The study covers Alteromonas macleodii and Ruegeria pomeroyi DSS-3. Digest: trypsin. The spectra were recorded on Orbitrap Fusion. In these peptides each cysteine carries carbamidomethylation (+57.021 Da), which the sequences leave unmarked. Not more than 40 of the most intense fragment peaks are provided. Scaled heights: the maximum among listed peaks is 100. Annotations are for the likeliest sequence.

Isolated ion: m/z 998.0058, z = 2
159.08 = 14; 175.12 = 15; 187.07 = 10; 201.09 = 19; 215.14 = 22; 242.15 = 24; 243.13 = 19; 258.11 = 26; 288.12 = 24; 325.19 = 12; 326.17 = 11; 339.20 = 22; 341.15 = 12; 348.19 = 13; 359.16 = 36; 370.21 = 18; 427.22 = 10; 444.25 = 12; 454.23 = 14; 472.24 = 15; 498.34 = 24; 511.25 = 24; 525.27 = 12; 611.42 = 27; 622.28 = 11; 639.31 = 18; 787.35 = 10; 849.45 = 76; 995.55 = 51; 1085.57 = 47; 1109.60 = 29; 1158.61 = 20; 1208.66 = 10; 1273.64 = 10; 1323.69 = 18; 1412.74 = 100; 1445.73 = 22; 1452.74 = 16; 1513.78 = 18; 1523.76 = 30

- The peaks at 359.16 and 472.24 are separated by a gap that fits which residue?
  The two peaks differ by 113.08; this matches leucine or isoleucine (L/I), residue mass 113.08.

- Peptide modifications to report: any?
  Modifications to report: none.

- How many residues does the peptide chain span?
  18 residues in total.

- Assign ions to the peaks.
  348.19	y3
511.25	y4
639.31	y5
849.45	y7
1109.60	y9
1208.66	y10
1323.69	y11
1452.74	y12
1523.76	y13
159.08	b2
288.12	b3
359.16	b4
472.24	b5
787.35	b8
622.28	y5-NH3
341.15	b4-H2O
454.23	b5-H2O
525.27	b6-H2O
444.25	a5
187.07	int. GE
201.09	int. EA
242.15	int. IQ
258.11	int. GEA
339.20	int. PIQ

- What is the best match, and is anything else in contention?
  TGEALAEDVIFPIQYSNK (0.99)

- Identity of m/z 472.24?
  At m/z 472.24: b5, corresponding to the first 5 residues (TGEAL), charge 1+.